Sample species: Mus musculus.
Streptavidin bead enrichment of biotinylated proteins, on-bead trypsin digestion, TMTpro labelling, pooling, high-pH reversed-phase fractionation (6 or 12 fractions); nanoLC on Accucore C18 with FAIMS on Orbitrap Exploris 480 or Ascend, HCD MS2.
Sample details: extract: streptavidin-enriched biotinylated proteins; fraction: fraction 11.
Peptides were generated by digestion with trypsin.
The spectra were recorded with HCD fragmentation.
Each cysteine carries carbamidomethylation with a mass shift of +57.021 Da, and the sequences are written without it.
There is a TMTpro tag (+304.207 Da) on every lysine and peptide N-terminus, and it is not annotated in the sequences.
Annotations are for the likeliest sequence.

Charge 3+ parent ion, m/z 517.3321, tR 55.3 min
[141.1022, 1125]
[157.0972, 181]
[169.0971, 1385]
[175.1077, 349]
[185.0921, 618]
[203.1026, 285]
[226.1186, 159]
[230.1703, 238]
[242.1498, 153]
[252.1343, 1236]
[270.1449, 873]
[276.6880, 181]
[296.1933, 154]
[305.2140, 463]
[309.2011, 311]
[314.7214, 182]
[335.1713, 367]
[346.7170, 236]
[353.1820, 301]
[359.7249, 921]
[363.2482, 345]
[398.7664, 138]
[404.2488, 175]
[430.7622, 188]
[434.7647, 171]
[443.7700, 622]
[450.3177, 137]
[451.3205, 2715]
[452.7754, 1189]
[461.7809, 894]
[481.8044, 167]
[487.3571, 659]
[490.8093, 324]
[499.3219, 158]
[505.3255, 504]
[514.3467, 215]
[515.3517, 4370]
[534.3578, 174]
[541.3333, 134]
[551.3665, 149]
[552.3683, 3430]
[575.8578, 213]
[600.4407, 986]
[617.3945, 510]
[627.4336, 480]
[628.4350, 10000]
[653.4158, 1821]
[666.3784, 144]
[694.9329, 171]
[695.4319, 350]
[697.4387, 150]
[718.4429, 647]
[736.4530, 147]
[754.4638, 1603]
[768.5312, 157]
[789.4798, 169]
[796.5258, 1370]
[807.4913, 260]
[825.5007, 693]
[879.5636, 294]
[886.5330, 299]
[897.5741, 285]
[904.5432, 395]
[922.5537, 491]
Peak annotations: {"141.1022": "int. PA-CO", "169.0971": "int. PA", "175.1077": "int. TT-CO", "185.0921": "int. TT-H2O", "203.1026": "int. TT", "252.1343": "int. PAT-H2O", "270.1449": "int. PAT", "276.6880": "y2^2+", "305.2140": "cleaved tag", "404.2488": "y5-H2O^2+", "451.3205": "y1", "452.7754": "y6-H2O^2+", "461.7809": "y6^2+", "487.3571": "a2", "515.3517": "b2", "534.3578": "y2-H2O", "552.3683": "y2", "600.4407": "a3", "628.4350": "b3", "653.4158": "y3", "736.4530": "y4-H2O", "754.4638": "y4", "768.5312": "a5", "796.5258": "b5", "807.4913": "y5-H2O", "825.5007": "y5", "879.5636": "b6-H2O", "897.5741": "b6", "904.5432": "y6-H2O", "922.5537": "y6"}
First choice: PLLPATTTK [99%]
Modifications: only the fixed ones | Calculated monoisotopic mass: 1548.9736 Da | Precursor error: +0.5 ppm | Share of listed intensity explained: 80% | Bonds covered: 7 of 8 | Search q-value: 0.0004 | From protein: PH and SEC7 domain-containing protein 3 (Psd3, Q2PFD7) | Location: 907-915